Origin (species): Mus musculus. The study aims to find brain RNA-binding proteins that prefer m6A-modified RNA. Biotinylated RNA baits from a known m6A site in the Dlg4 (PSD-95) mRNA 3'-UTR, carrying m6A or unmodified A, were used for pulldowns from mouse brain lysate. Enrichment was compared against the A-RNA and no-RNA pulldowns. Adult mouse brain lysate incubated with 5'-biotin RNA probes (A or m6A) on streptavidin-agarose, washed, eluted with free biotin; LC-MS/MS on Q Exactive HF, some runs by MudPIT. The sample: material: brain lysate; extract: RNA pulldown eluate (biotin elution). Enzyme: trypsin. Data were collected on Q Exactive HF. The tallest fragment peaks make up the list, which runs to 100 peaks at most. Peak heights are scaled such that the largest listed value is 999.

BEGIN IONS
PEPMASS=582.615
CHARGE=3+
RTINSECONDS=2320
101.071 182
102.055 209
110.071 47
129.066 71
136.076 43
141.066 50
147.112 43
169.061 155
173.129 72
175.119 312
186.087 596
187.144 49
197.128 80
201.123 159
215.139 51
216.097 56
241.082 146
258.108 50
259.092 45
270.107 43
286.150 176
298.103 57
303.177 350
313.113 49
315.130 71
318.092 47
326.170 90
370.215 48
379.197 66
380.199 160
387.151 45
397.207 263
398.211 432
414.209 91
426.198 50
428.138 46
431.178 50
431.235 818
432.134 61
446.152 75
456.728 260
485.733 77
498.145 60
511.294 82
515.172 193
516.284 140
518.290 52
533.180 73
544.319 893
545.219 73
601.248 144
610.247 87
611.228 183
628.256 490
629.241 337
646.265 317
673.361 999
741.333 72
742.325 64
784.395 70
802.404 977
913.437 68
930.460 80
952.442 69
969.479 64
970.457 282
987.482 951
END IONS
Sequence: LSDDNTIGQEEIQQR
Posterior probability: 99%
PTMs: none
Calculated mass: 1744.8228 Da
Bond coverage: 12 of 14
Protein: Spectrin alpha chain, non-erythrocytic 1 (Sptan1, P16546)
Protein's organism: Mus musculus
Peaks accounted for: imm. Q (101.071); imm. E (102.055); a2 (173.129); y1 (175.119); internal-GQ (186.087); internal-TI-CO (187.144); internal-TI-H2O (197.128); b2 (201.123); internal-TI (215.139); internal-NT (216.097); internal-EE-H2O (241.082); internal-QE (258.108); internal-EE (259.092); y2-NH3 (286.150); y2 (303.177); internal-GQE (315.130); internal-SDD (318.092); internal-QEE (387.151); y3-NH3 (414.209); b4 (431.178); y3 (431.235); internal-SDDN (432.134); internal-DDNT (446.152); y7-H2O^2+ (456.728); y8-NH3^2+ (485.733); y4 (544.319); b5 (545.219); b6-H2O (628.256); b6-NH3 (629.241); b6 (646.265); y5 (673.361); b7-H2O (741.333); b7-NH3 (742.325); y6-H2O (784.395); y6 (802.404); y7-NH3 (913.437); y7 (930.460); y8-H2O (969.479); y8-NH3 (970.457); y8 (987.482)